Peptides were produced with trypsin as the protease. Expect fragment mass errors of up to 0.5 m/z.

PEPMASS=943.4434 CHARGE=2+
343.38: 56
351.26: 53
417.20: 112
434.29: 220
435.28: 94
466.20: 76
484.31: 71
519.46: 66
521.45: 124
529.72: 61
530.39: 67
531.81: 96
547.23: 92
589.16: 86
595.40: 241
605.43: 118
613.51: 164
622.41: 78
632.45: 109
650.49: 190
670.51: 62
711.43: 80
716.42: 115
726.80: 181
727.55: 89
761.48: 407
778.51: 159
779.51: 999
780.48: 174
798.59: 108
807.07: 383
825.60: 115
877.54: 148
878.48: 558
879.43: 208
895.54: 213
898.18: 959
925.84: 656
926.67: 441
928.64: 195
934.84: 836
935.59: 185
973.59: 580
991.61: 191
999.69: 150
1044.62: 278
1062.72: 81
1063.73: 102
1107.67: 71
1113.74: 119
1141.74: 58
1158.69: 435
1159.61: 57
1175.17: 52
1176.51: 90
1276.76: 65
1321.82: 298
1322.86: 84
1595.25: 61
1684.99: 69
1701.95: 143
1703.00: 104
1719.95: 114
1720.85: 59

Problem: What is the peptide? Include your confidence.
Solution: C[Carbamidomethyl]IC[Carbamidomethyl]LYNAPDEEAVR[Label:13C(6)15N(4)]R[Label:13C(6)15N(4)] (confidence 0.99)

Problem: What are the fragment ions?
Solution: y2 = 351.26; b3-NH3 = 417.20; b3 = 434.29; a4 = 519.46; y4 = 521.45; b4-NH3 = 530.39; y9²⁺ = 531.81; b4 = 547.23; y10²⁺ = 589.16; y5-H2O = 632.45; y5 = 650.49; y11²⁺ = 670.51; y6-H2O = 761.48; y6 = 779.51; y6 M+1 = 780.48; y13²⁺ = 807.07; y7-NH3 or b7-H2O = 877.54; b7-NH3 = 878.48; b7-NH3 M+1 = 879.43; b7 = 895.54; prec-H2O²⁺ = 934.84; y8-H2O = 973.59; y8 = 991.61; y9-H2O = 1044.62; y9 = 1062.72; b9 = 1107.67; y10-H2O = 1158.69; y11-H2O = 1321.82; y11-H2O M+1 = 1322.86; b14-NH3 = 1684.99; b14 = 1701.95; b14 M+1 = 1703.00